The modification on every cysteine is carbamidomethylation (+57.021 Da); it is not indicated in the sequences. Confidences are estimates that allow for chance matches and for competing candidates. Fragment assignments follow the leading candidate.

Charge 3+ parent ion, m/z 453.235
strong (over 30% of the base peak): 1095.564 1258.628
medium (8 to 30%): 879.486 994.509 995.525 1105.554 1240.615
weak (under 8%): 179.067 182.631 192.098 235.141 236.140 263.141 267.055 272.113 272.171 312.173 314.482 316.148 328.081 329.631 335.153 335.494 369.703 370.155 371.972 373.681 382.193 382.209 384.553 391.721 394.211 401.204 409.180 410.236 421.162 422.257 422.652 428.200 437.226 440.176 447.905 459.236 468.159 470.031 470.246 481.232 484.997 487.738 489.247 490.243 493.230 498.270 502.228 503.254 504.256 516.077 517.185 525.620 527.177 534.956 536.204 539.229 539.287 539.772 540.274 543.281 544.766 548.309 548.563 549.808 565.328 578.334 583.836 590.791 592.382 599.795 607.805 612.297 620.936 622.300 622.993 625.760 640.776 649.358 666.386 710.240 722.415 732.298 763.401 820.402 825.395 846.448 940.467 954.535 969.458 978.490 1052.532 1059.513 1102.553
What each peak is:
- 235.141: a2
- 263.141: b2
- 272.171: y2
- 316.148: internal TDV
- 382.209: y6-17(2+)
- 489.247: y8-17(2+)
- 539.287: y9-18(2+)
- 539.772: y9-17(2+)
- 540.274: y9-17(2+) M+1
- 548.309: y4-17
- 565.328: y4
- 649.358: y5-17
- 666.386: y5
- 763.401: y6-17
- 879.486: y7
- 994.509: y8
- 1095.564: y9
- 1240.615: y10-18
- 1258.628: y10
Shortlist: {"VYTDVNTHRPR": "very strong, 99%"}
PTMs: none; Chemical formula: C58H92N20O18; Share of listed intensity explained: 64%; Bonds covered: 7 of 10; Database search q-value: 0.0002; Measured neutral mass: 1356.683 Da; Order not shown by the fragments: V5-N6, H8-R9, P10-R11

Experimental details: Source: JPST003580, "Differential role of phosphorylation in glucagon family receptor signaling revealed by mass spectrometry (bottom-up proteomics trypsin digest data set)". Origin (species): Homo sapiens. The sample: strain: FreeStyle 293-F; material: cells; treatment: biotinylated GCGR agonist; dose: 1 µM; time: 10 min. The digesting enzyme was trypsin.